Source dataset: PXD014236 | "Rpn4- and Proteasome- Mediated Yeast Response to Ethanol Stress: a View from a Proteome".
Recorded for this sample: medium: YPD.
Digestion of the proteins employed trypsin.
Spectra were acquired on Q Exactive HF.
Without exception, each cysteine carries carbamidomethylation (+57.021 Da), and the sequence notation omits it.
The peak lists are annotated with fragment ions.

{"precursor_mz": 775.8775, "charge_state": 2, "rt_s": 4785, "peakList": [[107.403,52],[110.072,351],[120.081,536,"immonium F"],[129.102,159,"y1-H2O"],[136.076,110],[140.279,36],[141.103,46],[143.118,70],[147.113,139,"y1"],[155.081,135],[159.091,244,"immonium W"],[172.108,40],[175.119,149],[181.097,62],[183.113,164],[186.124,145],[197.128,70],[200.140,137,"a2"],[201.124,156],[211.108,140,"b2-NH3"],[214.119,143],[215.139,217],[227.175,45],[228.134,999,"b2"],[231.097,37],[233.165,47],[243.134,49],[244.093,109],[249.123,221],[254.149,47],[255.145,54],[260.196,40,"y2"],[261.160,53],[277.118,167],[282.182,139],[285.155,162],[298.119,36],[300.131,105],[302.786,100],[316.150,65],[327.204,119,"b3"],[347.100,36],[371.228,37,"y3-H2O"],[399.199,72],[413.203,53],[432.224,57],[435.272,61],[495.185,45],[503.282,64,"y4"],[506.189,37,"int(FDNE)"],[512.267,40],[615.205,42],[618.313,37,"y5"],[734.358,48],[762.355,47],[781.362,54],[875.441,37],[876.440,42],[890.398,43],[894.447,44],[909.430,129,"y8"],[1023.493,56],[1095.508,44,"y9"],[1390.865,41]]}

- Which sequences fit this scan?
  INVEWGSFDNELK
Reliability: secure, 99%

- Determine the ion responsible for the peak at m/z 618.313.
  It is y5 at m/z 618.313: the last 5 residues (DNELK), charge 1+.

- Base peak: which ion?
  The m/z 228.134 peak is b2, meaning the first 2 residues (IN), charge 1+.

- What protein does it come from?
  Glucokinase-1 (GLK1, P17709), residues 286 to 298.

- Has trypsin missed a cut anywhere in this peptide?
  The peptide contains none.